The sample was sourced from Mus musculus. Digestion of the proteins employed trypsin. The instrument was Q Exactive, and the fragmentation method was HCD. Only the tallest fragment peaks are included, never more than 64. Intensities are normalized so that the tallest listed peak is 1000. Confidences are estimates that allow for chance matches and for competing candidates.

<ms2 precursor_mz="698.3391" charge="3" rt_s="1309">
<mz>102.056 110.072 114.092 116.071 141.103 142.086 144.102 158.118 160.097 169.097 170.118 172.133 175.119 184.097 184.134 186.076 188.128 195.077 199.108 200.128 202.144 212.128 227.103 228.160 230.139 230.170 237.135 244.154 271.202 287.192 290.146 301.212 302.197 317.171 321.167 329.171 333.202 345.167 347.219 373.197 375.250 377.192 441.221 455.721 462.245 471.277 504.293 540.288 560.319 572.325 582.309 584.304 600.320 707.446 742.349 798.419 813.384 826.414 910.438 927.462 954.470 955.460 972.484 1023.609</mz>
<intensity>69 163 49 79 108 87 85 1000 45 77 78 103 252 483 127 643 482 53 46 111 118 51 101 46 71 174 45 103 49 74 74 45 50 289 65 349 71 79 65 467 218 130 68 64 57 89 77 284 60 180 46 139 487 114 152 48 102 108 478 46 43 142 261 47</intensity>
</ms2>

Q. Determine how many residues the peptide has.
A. Peptide length = 16 residues.

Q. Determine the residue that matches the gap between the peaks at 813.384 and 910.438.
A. The gap equals 97.054 and corresponds to proline (P), which has a residue mass of 97.053.

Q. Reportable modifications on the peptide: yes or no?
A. Yes, specifically a TMT 6/10/11-plex tag on the N-terminus and succinylation on K8.

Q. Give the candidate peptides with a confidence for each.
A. (tmt)-GPSEPEEK(succ)PASDVHER
How sure: 90%

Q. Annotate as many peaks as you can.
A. 175.119 is y1+, 441.221 is y3+, 540.288 is y4+, 742.349 is y6+, 813.384 is y7+, 910.438 is y8+, 455.721 is y8++, 287.192 is b1+, 471.277 is b3+, 600.320 is b4+, 826.414 is b6+, 955.460 is b7+, 582.309 is b4-H2O+, 572.325 is a4+, 798.419 is a6+, 927.462 is a7+, 102.056 is imm. E, 110.072 is imm. H, 230.170 is whole tag

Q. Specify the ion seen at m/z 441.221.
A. m/z 441.221 = y3+; the last 3 residues (HER), charge 1+.

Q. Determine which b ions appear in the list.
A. b1, b3, b4, b6 and b7.